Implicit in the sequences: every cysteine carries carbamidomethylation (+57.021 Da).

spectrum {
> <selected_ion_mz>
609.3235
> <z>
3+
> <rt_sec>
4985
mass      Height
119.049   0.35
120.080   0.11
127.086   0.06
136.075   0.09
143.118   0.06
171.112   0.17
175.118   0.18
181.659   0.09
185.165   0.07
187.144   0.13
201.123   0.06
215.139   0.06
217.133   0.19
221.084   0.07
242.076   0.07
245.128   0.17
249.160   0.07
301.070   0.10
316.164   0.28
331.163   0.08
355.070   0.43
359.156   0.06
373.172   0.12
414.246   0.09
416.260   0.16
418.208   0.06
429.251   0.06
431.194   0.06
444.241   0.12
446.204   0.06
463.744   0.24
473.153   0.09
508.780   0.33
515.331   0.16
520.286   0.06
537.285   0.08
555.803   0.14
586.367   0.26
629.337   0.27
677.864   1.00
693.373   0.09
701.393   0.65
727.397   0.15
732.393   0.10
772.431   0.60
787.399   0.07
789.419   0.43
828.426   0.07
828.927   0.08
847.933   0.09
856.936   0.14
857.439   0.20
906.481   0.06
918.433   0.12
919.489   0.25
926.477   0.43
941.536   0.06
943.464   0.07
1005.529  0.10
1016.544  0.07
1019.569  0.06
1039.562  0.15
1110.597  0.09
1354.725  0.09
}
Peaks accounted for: 175.118 is y1+, 732.393 is y8+, 789.419 is y9+, 926.477 is y10+, 463.744 is y10++, 1039.562 is y11+, 520.286 is y11++, 1110.597 is y12+, 555.803 is y12++, 629.337 is y13++, 1354.725 is y14+, 677.864 is y14++, 727.397 is y15++, 828.426 is y17++, 856.936 is y18++, 171.112 is b2+, 373.172 is b4+, 787.399 is b8+, 316.164 is y3-NH3+, 847.933 is y18-H2O++, 143.118 is a2+, 217.133 is int(PF-CO), 245.128 is int(PF), 359.156 is int(GSDV), 429.251 is int(PFAL), 120.080 is imm. F, 828.927 is y17++ 13C, 857.439 is y18++ 13C
Suggested sequence: LGSDVPFALHGGTALGTGR
Confidence: 0.99
Lower-ranked matches: nothing close
Elemental formula: C80H128N24O25
Monoisotopic mass: 1824.9482 Da
Precursor mass error: +0.2 ppm
Backbone bonds with an ion: 11 of 18
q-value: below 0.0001
Source protein: 4-diphosphocytidyl-2-C-methyl-D-erythritol kinase (ispE, P9WKG7)
Neutral mass: 1824.949 Da
Order not fixed by the main ion series: S3-D4, G12-G18
Looks chimeric with: SGGPFADAVAAVR [z=2] - 416.260 is y4+, 446.204 is b5+, 515.331 is y5+, 586.367 is y6+, 701.393 is y7+, 772.431 is y8+, 1016.544 is y10+

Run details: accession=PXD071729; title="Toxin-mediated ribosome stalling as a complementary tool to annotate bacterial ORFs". The sample analysed here came from Mycobacterium tuberculosis H37Rv. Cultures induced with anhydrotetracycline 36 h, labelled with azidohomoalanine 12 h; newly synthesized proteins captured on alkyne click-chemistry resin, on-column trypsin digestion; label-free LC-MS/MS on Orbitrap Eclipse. Digested with trypsin. These spectra were measured on Orbitrap Eclipse.